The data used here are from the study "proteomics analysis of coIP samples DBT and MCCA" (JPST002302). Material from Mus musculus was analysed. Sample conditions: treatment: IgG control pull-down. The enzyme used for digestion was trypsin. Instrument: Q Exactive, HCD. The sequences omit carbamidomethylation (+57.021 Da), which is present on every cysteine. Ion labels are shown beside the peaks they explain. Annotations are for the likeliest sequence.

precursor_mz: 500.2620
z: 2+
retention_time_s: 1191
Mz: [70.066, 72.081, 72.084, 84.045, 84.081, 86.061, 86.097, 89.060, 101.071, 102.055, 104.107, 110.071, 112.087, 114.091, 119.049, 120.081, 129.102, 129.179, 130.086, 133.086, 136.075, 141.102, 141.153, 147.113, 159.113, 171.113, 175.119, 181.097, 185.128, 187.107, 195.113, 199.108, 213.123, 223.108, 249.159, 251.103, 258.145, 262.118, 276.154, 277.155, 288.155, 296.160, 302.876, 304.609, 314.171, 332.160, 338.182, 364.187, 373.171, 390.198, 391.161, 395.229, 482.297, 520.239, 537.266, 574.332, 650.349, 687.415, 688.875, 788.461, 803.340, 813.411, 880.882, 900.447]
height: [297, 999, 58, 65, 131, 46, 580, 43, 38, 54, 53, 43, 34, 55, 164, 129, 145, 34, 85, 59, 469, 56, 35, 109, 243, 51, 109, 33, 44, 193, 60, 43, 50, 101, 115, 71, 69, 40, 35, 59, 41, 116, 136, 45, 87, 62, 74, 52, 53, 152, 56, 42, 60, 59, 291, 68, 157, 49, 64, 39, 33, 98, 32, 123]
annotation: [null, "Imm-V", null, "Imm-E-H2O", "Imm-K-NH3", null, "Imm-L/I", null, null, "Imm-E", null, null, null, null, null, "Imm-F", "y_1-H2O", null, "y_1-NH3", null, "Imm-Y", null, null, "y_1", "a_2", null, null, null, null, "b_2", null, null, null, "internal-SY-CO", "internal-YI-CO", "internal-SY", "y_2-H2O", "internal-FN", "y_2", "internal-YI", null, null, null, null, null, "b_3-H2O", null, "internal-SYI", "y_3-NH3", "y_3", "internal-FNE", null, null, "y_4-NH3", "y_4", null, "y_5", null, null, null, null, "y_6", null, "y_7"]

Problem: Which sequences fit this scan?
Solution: VSYIFNEK
Confidence: secure, 99%

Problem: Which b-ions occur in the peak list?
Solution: b2.

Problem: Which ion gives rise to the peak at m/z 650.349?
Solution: Peak m/z 650.349 -> y_5: the last 5 residues (IFNEK), charge 1+.

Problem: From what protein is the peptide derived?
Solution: Myomesin-1 (Myom1, Q62234), residues 1257 to 1264.